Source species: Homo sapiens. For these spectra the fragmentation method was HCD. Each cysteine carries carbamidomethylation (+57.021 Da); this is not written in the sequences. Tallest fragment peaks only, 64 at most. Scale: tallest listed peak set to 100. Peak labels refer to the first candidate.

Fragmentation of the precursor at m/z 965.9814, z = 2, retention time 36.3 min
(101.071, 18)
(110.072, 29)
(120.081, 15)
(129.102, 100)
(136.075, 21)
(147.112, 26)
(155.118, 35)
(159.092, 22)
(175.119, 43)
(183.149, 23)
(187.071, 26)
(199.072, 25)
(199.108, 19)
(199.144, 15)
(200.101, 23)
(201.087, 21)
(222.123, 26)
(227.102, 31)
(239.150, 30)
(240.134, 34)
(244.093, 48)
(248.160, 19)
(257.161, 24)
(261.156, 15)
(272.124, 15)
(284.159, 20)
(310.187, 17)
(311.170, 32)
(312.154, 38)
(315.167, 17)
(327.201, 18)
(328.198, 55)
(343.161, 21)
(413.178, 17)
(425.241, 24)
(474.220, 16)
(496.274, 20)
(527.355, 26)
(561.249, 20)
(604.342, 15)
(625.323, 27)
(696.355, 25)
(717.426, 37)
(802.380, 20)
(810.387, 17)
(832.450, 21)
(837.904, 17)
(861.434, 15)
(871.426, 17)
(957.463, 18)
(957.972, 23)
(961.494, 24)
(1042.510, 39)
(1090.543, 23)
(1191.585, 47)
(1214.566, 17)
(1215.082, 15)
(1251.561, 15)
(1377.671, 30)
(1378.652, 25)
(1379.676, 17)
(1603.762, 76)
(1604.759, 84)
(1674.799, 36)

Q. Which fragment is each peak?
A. 175.119 (y1) | 604.342 (y5) | 717.426 (y6) | 832.450 (y7) | 961.494 (y8) | 1090.543 (y9) | 1191.585 (y10) | 1377.671 (y11) | 1603.762 (y13) | 802.380 (y13^2) | 1674.799 (y14) | 837.904 (y14^2) | 257.161 (b2) | 328.198 (b3) | 239.150 (b2-18) | 240.134 (b2-17) | 310.187 (b3-18) | 311.170 (b3-17) | 957.463 (precursor-17^2) | 101.071 (imm Q) | 159.092 (imm W) | 957.972 (precursor-17^2 iso1) | 1604.759 (y13 iso1)

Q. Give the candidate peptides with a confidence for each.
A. {"KQAPEWTEEDLSQLTR": "very high"}

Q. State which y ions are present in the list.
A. y1, y5, y6, y7, y8, y9, y10, y11, y13 and y14.

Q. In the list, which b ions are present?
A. b2 and b3.

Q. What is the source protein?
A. DnaJ homolog subfamily C member 1 (DNAJC1, Q96KC8), residues 325 to 340.

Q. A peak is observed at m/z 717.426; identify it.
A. The peak at m/z 717.426 is y6: the last 6 residues (LSQLTR), charge 1+.